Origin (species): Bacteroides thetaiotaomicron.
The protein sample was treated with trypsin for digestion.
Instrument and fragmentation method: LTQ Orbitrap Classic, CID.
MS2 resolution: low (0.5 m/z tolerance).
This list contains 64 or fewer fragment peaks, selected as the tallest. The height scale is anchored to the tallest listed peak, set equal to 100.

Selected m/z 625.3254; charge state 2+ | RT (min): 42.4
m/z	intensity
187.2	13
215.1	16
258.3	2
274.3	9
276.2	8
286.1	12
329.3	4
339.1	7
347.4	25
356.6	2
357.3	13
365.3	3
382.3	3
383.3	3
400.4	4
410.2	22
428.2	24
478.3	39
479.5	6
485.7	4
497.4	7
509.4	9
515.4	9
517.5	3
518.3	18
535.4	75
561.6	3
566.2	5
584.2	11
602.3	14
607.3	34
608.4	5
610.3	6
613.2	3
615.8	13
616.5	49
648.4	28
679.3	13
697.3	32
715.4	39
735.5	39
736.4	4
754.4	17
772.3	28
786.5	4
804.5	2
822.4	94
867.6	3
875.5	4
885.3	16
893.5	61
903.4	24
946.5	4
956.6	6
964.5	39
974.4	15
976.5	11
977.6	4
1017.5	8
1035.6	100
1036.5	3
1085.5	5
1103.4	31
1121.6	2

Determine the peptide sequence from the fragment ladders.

The 2+ precursor ion, m/z 625.3254, has neutral mass 1248.636 Da.

The y series goes from the C-terminus, and its starting value is water plus a proton (19.018):
y2 276.2: +257.2 = a gap, perhaps A + W, or E + K/Q, or R + T
y3 347.4: +71.2 = A
y4 478.3: +130.9 = M
y5 535.4: +57.1 = G
y6 648.4: +113.0 = L/I
y7 735.5: +87.1 = S
y8 822.4: +86.9 = S
y9 893.5: +71.1 = A
y10 964.5: +71.0 = A
y11 1035.6: +71.1 = A
From the final y ion to the full peptide (MH+): 214.0 = a gap, perhaps D + V, or L/I + T

Reading the b ions from the N-terminus, with a proton (1.007) as the start:
b2 215.1: +214.1 = a gap, perhaps D + V, or L/I + T
b3 286.1: +71.0 = A
b4 357.3: +71.2 = A
b5 428.2: +70.9 = A
b6 515.4: +87.2 = S
b7 602.3: +86.9 = S
b8 715.4: +113.1 = L/I
b9 772.3: +56.9 = G
b10 903.4: +131.1 = M
b11 974.4: +71.0 = A
b12 1103.4: +129.0 = E
(MH+ - H2O) less the final b ion: 128.2 = K/Q

Combined: [214.1]AAASSLGMAE(K/Q). These steps give only the mass of each gap. Read L as L or I.

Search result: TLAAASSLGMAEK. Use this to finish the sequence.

The gap of 214.1 is TL, calculated 214.132.
Its calculated mass is 1248.638 Da, and the precursor gives 1248.636.

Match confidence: firm
Fragment assignments:
  187.2 a2
  215.1 b2
  276.2 y2
  286.1 b3
  339.1 b4-H2O
  347.4 y3
  357.3 b4
  400.4 a5
  410.2 b5-H2O
  428.2 b5
  478.3 y4
  479.5 y4 13C
  497.4 b6-H2O
  509.4 y11-H2O²⁺
  515.4 b6
  518.3 y11²⁺ or y5-NH3
  535.4 y5
  584.2 b7-H2O
  602.3 b7
  616.5 p-H2O²⁺
  648.4 y6
  697.3 b8-H2O
  715.4 b8
  735.5 y7
  736.4 y7 13C
  754.4 b9-H2O
  772.3 b9
  804.5 y8-H2O
  822.4 y8
  885.3 b10-H2O
  893.5 y9
  903.4 b10
  956.6 b11-H2O
  964.5 y10
  974.4 b11
  1017.5 y11-H2O
  1035.6 y11
  1036.5 y11 13C
  1085.5 b12-H2O
  1103.4 b12